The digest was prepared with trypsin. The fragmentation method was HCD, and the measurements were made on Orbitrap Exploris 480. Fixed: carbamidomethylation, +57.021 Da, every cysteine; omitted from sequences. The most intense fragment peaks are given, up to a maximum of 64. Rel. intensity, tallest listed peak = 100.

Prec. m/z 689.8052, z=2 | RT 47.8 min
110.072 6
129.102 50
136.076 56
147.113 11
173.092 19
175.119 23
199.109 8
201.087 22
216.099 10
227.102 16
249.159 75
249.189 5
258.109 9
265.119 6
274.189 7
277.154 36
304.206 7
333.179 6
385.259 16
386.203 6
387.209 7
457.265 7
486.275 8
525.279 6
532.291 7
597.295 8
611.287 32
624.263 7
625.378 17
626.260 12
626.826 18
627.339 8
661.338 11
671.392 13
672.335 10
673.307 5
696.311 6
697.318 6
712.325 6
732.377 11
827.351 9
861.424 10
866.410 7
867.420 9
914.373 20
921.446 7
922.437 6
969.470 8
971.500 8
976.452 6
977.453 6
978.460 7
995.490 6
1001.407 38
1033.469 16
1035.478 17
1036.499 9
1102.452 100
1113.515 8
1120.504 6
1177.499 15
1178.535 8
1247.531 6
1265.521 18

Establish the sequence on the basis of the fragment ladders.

The precursor ion at m/z 689.8052 carries charge 2+, so its neutral mass is 1377.596 Da.

The y-ion series, read from the C-terminus, with a start of 19.018 (water plus a proton):
y1 147.113: +128.095 = K
y 333.179: +186.066 = maybe W, or A + D, or E + G; order not shown
y 597.295: +264.116 = maybe T + Y; order not shown
y 712.325: +115.030 = D
y 827.351: +115.026 = D
y 914.373: +87.022 = S
y 1001.407: +87.034 = S
y 1102.452: +101.045 = T
y 1265.521: +163.069 = Y
Remaining mass between the last y ion and MH+: 113.08 = L/I

These steps get as far as LYTSSDD[264.116][186.066]K, leaving the gaps open. Each L may be isoleucine.

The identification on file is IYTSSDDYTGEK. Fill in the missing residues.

YT weighs 264.111, for the gap of 264.116.
GE weighs 186.064, for the gap of 186.066.
Whole peptide: calculated 1377.594 Da, measured 1377.596.

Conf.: confident
Peak assignments:
- 129.102: y1-H2O
- 136.076: Imm-Y
- 147.113: y1
- 249.159: a2
- 265.119: internal YT
- 277.154: b2
- 333.179: y3
- 597.295: y5
- 624.263: y11-H2O++
- 712.325: y6
- 827.351: y7
- 914.373: y8
- 1001.407: y9
- 1102.452: y10
- 1247.531: y11-H2O
- 1265.521: y11